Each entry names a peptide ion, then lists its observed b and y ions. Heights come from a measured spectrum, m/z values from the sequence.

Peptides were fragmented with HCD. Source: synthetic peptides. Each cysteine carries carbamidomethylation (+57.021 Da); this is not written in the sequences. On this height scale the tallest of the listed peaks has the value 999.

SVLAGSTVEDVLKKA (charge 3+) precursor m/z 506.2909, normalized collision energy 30
pico 187.108 intens. 809 = b2
pico 218.150 intens. 290 = y2
pico 300.192 intens. 250 = b3
pico 346.245 intens. 180 = y3
pico 371.229 intens. 30 = b4
pico 451.271 intens. 50 = y8²⁺
pico 459.329 intens. 110 = y4
pico 501.795 intens. 130 = y9²⁺
pico 545.311 intens. 160 = y10²⁺
pico 558.397 intens. 100 = y5
pico 573.822 intens. 879 = y11²⁺
pico 609.340 intens. 979 = y12²⁺
pico 650.361 intens. 10 = b13²⁺
pico 665.882 intens. 999 = y13²⁺
pico 673.424 intens. 120 = y6
pico 714.409 intens. 30 = b14²⁺
pico 715.417 intens. 30 = y14²⁺
pico 802.467 intens. 290 = y7
pico 901.535 intens. 160 = y8
pico 1002.583 intens. 110 = y9
pico 1089.615 intens. 30 = y10
pico 1146.636 intens. 200 = y11
pico 1217.674 intens. 50 = y12

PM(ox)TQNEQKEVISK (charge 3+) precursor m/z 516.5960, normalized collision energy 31
pico 147.113 intens. 559 = y1
pico 234.145 intens. 999 = y2
pico 245.095 intens. 450 = b2
pico 346.143 intens. 110 = b3
pico 347.229 intens. 260 = y3
pico 352.221 intens. 60 = y6²⁺
pico 416.250 intens. 70 = y7²⁺
pico 446.297 intens. 180 = y4
pico 474.202 intens. 230 = b4
pico 480.772 intens. 30 = y8²⁺
pico 537.793 intens. 100 = y9²⁺
pico 551.745 intens. 480 = b9²⁺
pico 575.340 intens. 480 = y5
pico 588.245 intens. 290 = b5
pico 601.280 intens. 340 = b10²⁺
pico 652.346 intens. 849 = y11²⁺
pico 657.822 intens. 90 = b11²⁺
pico 703.435 intens. 450 = y6
pico 717.287 intens. 210 = b6
pico 725.864 intens. 450 = y12²⁺
pico 831.493 intens. 190 = y7
pico 845.346 intens. 160 = b7
pico 960.536 intens. 70 = y8
pico 973.441 intens. 60 = b8
pico 1074.579 intens. 110 = y9
pico 1201.552 intens. 20 = b10
pico 1202.638 intens. 20 = y10

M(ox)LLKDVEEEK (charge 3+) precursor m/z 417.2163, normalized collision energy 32
pico 147.113 intens. 999 = y1
pico 261.127 intens. 110 = b2
pico 276.155 intens. 460 = y2
pico 374.211 intens. 110 = b3
pico 405.198 intens. 290 = y3
pico 438.719 intens. 220 = y7²⁺
pico 495.261 intens. 120 = y8²⁺
pico 534.241 intens. 490 = y4
pico 617.333 intens. 110 = b5
pico 633.309 intens. 320 = y5
pico 748.336 intens. 519 = y6
pico 876.431 intens. 170 = y7

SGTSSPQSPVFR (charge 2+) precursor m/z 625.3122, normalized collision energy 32
pico 145.061 intens. 40 = b2
pico 175.119 intens. 60 = y1
pico 246.108 intens. 110 = b3
pico 322.187 intens. 30 = y2
pico 333.140 intens. 10 = b4
pico 415.730 intens. 280 = y7²⁺
pico 420.173 intens. 20 = b5
pico 459.246 intens. 40 = y8²⁺
pico 518.309 intens. 170 = y4
pico 605.341 intens. 200 = y5
pico 733.399 intens. 90 = y6
pico 830.452 intens. 999 = y7
pico 917.484 intens. 220 = y8
pico 1004.516 intens. 160 = y9

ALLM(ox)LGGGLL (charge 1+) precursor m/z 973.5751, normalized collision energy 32
pico 185.128 intens. 180 = b2
pico 245.186 intens. 30 = y2
pico 298.213 intens. 659 = b3
pico 359.229 intens. 20 = y4
pico 416.250 intens. 60 = y5
pico 445.248 intens. 999 = b4
pico 529.334 intens. 230 = y6
pico 558.332 intens. 180 = b5
pico 615.353 intens. 90 = b6
pico 672.375 intens. 60 = b7
pico 676.370 intens. 90 = y7
pico 729.396 intens. 300 = b8
pico 789.454 intens. 40 = y8
pico 842.480 intens. 80 = b9

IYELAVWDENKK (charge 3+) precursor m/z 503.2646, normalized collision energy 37
pico 147.113 intens. 119 = y1
pico 275.208 intens. 238 = y2
pico 277.155 intens. 285 = b2
pico 389.251 intens. 357 = y3
pico 406.197 intens. 642 = b3
pico 410.203 intens. 143 = y6²⁺
pico 459.738 intens. 119 = y7²⁺
pico 495.256 intens. 71 = y8²⁺
pico 518.293 intens. 404 = y4
pico 551.798 intens. 48 = y9²⁺
pico 633.320 intens. 642 = y5
pico 819.400 intens. 999 = y6
pico 918.468 intens. 380 = y7
pico 989.505 intens. 380 = y8
pico 990.493 intens. 143 = b8
pico 1102.589 intens. 166 = y9

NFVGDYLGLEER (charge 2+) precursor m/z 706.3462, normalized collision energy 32
pico 175.119 intens. 130 = y1
pico 262.119 intens. 539 = b2
pico 304.162 intens. 150 = y2
pico 361.187 intens. 330 = b3
pico 418.208 intens. 20 = b4
pico 433.204 intens. 60 = y3
pico 546.288 intens. 40 = y4
pico 603.310 intens. 330 = y5
pico 716.394 intens. 210 = y6
pico 879.457 intens. 350 = y7
pico 994.484 intens. 140 = y8
pico 1051.505 intens. 999 = y9
pico 1150.574 intens. 589 = y10
pico 1297.642 intens. 10 = y11

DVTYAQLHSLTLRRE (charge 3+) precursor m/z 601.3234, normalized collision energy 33
pico 215.103 intens. 190 = b2
pico 316.150 intens. 80 = b3
pico 437.759 intens. 30 = y7²⁺
pico 506.288 intens. 90 = y8²⁺
pico 562.830 intens. 110 = y9²⁺
pico 626.860 intens. 210 = y10²⁺
pico 662.378 intens. 689 = y11²⁺
pico 743.910 intens. 539 = y12²⁺
pico 794.434 intens. 999 = y13²⁺

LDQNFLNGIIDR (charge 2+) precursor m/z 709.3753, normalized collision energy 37
pico 175.119 intens. 879 = y1
pico 229.118 intens. 260 = b2
pico 290.146 intens. 240 = y2
pico 357.177 intens. 150 = b3
pico 403.230 intens. 320 = y3
pico 471.220 intens. 70 = b4
pico 516.314 intens. 90 = y4
pico 573.336 intens. 549 = y5
pico 618.288 intens. 80 = b5
pico 687.378 intens. 989 = y6
pico 800.462 intens. 999 = y7
pico 947.531 intens. 529 = y8
pico 1061.574 intens. 470 = y9
pico 1189.632 intens. 70 = y10
pico 1304.659 intens. 70 = y11

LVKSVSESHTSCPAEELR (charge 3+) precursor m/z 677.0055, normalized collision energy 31
pico 175.119 intens. 120 = y1
pico 213.160 intens. 190 = b2
pico 288.203 intens. 210 = y2
pico 341.255 intens. 20 = b3
pico 357.693 intens. 60 = y6²⁺
pico 417.246 intens. 70 = y3
pico 428.287 intens. 100 = b4
pico 437.708 intens. 20 = y7²⁺
pico 484.264 intens. 70 = b9²⁺
pico 527.355 intens. 20 = b5
pico 534.788 intens. 30 = b10²⁺
pico 546.288 intens. 40 = y4
pico 578.304 intens. 30 = b11²⁺
pico 600.277 intens. 270 = y10²⁺
pico 617.325 intens. 20 = y5
pico 643.793 intens. 100 = y11²⁺
pico 658.319 intens. 20 = b12²⁺
pico 708.315 intens. 50 = y12²⁺
pico 714.378 intens. 529 = y6
pico 751.831 intens. 330 = y13²⁺
pico 801.365 intens. 240 = y14²⁺
pico 830.462 intens. 20 = b8
pico 844.881 intens. 999 = y15²⁺
pico 871.407 intens. 20 = b16²⁺
pico 874.409 intens. 250 = y7
pico 908.928 intens. 869 = y16²⁺
pico 958.463 intens. 40 = y17²⁺
pico 961.441 intens. 400 = y8
pico 1062.488 intens. 340 = y9
pico 1199.547 intens. 50 = y10
pico 1286.579 intens. 40 = y11

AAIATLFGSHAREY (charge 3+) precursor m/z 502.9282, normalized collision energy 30
pico 143.081 intens. 230 = b2
pico 256.166 intens. 220 = b3
pico 327.203 intens. 80 = b4
pico 338.164 intens. 40 = y5²⁺
pico 410.191 intens. 90 = y7²⁺
pico 467.225 intens. 50 = y3
pico 483.725 intens. 509 = y8²⁺
pico 538.262 intens. 120 = y4
pico 540.267 intens. 340 = y9²⁺
pico 590.791 intens. 619 = y10²⁺
pico 626.309 intens. 999 = y11²⁺
pico 675.321 intens. 130 = y5
pico 682.852 intens. 280 = y12²⁺
pico 718.370 intens. 50 = y13²⁺
pico 762.353 intens. 100 = y6
pico 819.374 intens. 509 = y7
pico 966.443 intens. 490 = y8
pico 1079.527 intens. 80 = y9
pico 1180.575 intens. 50 = y10
pico 1251.612 intens. 30 = y11

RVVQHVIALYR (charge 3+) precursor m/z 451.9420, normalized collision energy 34
pico 175.119 intens. 350 = y1
pico 242.156 intens. 30 = b4²⁺
pico 256.177 intens. 40 = b2
pico 310.685 intens. 649 = b5²⁺
pico 338.182 intens. 50 = y2
pico 355.245 intens. 120 = b3
pico 360.219 intens. 150 = b6²⁺
pico 416.761 intens. 30 = b7²⁺
pico 436.261 intens. 30 = y7²⁺
pico 451.266 intens. 100 = y3
pico 452.280 intens. 310 = b8²⁺
pico 483.304 intens. 999 = b4
pico 522.303 intens. 450 = y4
pico 620.363 intens. 440 = b5
pico 635.388 intens. 749 = y5
pico 719.431 intens. 20 = b6
pico 734.456 intens. 160 = y6
pico 871.515 intens. 20 = y7